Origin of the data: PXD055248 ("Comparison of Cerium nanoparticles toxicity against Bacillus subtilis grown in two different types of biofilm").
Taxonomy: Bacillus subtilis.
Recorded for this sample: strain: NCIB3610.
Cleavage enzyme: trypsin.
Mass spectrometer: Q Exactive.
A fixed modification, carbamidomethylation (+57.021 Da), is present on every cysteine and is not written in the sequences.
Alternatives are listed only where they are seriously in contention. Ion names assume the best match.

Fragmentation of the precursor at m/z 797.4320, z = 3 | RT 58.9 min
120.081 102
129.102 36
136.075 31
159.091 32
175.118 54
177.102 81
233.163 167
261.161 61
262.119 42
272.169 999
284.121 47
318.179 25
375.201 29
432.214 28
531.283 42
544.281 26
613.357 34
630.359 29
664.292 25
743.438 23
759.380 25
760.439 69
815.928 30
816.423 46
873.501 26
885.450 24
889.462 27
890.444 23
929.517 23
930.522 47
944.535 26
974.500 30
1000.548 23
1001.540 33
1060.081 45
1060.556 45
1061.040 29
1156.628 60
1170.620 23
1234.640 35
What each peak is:
m/z 120.081: imm. F
m/z 175.118: y1
m/z 233.163: a2
m/z 261.161: b2
m/z 272.169: y2
m/z 284.121: int. PDA
m/z 318.179: b3
m/z 375.201: b4
m/z 613.357: y5
m/z 759.380: b14²⁺
m/z 760.439: y6
m/z 815.928: b15²⁺
m/z 816.423: b15²⁺ 13C
m/z 873.501: y7
m/z 889.462: b16²⁺
m/z 944.535: y8
m/z 1060.081: b19²⁺
m/z 1156.628: y10
m/z 1234.640: b11
Suggested sequence: FLGGIKDM(ox)KDLPDALFIIDPR
Reliability: probable, 90%
Not ruled out: n/a
Molecular formula: C110H176N26O31S | Calculated mass: 2389.2716 Da | Error: +1.1 ppm | Bonds covered: 10 of 20 | Protein's organism: Bacillus subtilis | Measured neutral mass: 2389.274 Da | Order taken from the database: F1-L2, I5-L11, P12-D13, I17-D19